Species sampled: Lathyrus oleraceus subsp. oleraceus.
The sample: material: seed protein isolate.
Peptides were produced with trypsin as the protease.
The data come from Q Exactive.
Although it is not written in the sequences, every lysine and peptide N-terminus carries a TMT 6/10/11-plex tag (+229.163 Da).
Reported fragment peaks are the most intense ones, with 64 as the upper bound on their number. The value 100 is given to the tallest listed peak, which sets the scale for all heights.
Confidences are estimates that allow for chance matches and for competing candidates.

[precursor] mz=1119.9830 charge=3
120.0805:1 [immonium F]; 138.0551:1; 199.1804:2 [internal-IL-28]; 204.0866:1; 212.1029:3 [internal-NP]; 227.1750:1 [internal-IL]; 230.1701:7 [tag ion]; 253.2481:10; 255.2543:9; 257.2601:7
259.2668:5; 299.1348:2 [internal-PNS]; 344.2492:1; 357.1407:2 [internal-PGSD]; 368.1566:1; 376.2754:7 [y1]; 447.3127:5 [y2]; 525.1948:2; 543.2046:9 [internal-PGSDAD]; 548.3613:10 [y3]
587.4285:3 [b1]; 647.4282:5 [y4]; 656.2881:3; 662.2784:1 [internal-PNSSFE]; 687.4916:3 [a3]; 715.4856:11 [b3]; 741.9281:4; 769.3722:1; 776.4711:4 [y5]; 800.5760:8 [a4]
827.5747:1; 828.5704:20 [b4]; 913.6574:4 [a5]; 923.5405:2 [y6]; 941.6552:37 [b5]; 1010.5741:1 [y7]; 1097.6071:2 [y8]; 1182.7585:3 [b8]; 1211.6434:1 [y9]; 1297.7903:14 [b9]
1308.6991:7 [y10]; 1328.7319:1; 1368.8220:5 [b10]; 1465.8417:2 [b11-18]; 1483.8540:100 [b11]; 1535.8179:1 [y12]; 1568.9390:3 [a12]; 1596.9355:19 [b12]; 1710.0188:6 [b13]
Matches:
#1 KGAILPGSDADIIILNPNSSFEVTAK, high
Modifications: only the fixed ones
Mass error: +3.2 ppm
Intensity explained: 87%
Backbone bonds with an ion: 21 of 25
From protein: dihydropyrimidinase (KIW84_020585, A0A9D4Y6S0)
Position in protein: 437-462
Residues the ladder does not order: G2-A3, P6-S8, L15-N16